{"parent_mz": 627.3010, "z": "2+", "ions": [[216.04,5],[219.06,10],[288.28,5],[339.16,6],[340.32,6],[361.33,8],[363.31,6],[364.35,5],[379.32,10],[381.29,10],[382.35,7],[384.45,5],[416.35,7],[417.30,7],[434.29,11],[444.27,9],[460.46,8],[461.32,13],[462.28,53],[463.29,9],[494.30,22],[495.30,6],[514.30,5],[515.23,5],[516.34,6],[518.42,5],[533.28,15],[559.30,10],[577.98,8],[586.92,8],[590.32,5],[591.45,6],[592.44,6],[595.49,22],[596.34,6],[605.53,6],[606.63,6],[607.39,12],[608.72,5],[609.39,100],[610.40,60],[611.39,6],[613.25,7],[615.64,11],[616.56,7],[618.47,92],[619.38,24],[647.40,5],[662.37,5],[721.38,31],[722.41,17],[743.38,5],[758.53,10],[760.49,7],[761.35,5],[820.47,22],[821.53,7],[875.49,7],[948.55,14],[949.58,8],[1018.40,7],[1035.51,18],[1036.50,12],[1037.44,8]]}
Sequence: M[+15.9949]ASQVNIDGFR 0.99
Modifications: oxidation on M1
Share of listed intensity explained: 44%
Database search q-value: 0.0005
Residues the ladder does not order: M1-A2, G9-R11
Annotation: b2 at 219.06; b3-H2O at 288.28; y6 2+ or y3-H2O at 361.33; y3 at 379.32; b4-H2O at 416.35; b4 at 434.29; y4 at 494.30; y4 M+1 at 495.30; b5-H2O at 515.23; b5-NH3 at 516.34; y9 2+ at 518.42; b5 at 533.28; y5-NH3 at 590.32; y5 at 607.39; prec-H2O 2+ at 618.47; b6 at 647.40; y6 at 721.38; y6 M+1 at 722.41; b7-NH3 at 743.38; b7 at 760.49; y7 at 820.47; y7 M+1 at 821.53; b8 at 875.49; y8 at 948.55; y8 M+1 at 949.58; y9 at 1035.51; y9 M+1 at 1036.50

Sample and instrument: The study's record names Bathymodiolus thermophilus and Bathymodiolus azoricus. The protein sample was treated with trypsin for digestion. MS2 resolution: low (0.5 m/z tolerance).